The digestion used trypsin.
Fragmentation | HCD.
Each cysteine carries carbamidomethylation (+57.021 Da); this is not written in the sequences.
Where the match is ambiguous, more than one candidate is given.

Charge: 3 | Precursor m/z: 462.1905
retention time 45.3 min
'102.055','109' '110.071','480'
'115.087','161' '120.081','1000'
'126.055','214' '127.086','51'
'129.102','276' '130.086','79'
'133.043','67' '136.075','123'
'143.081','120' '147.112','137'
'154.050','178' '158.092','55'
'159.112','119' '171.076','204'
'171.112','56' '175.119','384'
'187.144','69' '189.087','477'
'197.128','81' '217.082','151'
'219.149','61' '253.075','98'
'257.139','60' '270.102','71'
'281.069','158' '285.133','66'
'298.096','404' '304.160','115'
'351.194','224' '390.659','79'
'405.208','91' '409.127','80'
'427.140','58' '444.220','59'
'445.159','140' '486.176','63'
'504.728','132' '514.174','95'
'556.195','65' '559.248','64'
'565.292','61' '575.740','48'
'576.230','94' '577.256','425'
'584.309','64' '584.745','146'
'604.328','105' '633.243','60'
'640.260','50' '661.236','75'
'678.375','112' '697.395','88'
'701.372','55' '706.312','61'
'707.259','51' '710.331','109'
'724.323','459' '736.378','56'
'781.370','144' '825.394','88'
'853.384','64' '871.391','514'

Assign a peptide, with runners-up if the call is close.
#1 SECHFFN[Deamidated]GTER | very strong

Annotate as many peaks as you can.
* 175.119 = y1
* 304.160 = y2
* 405.208 = y3
* 577.256 = y5
* 724.323 = y6
* 871.391 = y7
* 504.728 = y8²⁺
* 584.745 = y9²⁺
* 217.082 = b2
* 514.174 = b4
* 661.236 = b5
* 158.092 = y1-NH3
* 444.220 = y4-H2O
* 559.248 = y5-H2O
* 706.312 = y6-H2O
* 853.384 = y7-H2O
* 575.740 = y9-H2O²⁺
* 576.230 = y9-NH3²⁺
* 640.260 = y10-H2O²⁺
* 189.087 = a2
* 486.176 = a4
* 633.243 = a5
* 257.139 = int(HF-CO)
* 270.102 = int(CH-CO)
* 285.133 = int(HF)
* 298.096 = int(CH)
* 409.127 = int(ECH-H2O)
* 427.140 = int(ECH)
* 102.055 = imm. E
* 110.071 = imm. H
* 120.081 = imm. F
* 133.043 = imm. C(cam)

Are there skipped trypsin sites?
It has none.

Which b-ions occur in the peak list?
b2, b4 and b5.

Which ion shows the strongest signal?
The identity of the m/z 120.081 peak is imm. F: the immonium ion of phenylalanine.